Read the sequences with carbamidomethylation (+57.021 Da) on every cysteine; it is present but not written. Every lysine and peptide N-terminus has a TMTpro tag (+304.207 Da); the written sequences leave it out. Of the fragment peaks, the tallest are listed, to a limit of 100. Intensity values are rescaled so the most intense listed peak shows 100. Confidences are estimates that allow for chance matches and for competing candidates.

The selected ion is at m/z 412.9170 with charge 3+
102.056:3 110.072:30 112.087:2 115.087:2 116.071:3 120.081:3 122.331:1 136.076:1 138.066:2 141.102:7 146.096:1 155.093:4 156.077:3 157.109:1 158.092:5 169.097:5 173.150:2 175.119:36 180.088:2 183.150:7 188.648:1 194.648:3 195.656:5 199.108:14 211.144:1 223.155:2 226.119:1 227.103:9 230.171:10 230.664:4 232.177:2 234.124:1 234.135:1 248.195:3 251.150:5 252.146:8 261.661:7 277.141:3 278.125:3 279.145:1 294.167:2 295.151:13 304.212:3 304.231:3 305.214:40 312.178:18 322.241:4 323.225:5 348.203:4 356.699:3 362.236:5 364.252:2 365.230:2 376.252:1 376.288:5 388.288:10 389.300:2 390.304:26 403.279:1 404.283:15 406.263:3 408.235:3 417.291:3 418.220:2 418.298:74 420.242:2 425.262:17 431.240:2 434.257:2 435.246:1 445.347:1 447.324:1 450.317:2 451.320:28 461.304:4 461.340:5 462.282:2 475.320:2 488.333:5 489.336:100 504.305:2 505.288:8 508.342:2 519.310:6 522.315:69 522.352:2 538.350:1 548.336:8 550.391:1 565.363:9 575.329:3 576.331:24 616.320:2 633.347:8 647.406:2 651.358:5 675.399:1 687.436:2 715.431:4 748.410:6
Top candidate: IAPEPLHR (99%)
PTMs: only the fixed ones
Elemental formula: C50[13C]7H94N14[15N]2O14
Calculated monoisotopic mass: 1235.7311 Da
Error: -1.6 ppm
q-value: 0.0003
Neutral mass: 1235.729 Da
Stretches of unproven order: none
Peak identities: Imm-E (102.06), Imm-H (110.07), Imm-R-NH3 (112.09), int. AP-CO (141.10), y1-H2O (157.11), y1-NH3 (158.09), int. AP (169.10), y1 (175.12), int. PL-CO (183.15), int. PE-CO (199.11), int. PL (211.14), int. LH-CO (223.16), int. PE (227.10), int. LH (251.15), y4^2+ (261.66), y2-H2O (294.17), y2-NH3 (295.15), tag ion (305.21), y2 (312.18), int. PLH (348.20), a1 (390.30), y3-NH3 (408.24), b1 (418.30), y3 (425.26), a2 (461.34), b2 (489.34), y4-H2O (504.31), y4-NH3 (505.29), y4 (522.32), y5-H2O (633.35), y5 (651.36), a4 (687.44), b4 (715.43), y6 (748.41)

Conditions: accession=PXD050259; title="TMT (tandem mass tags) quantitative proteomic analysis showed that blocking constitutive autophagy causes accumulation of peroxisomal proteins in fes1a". The sample was sourced from Arabidopsis thaliana. Conditions of this sample: material: seedlings; medium: MS solid medium. Proteolysis: trypsin. The instrument was Q Exactive HF, and the fragmentation method was HCD.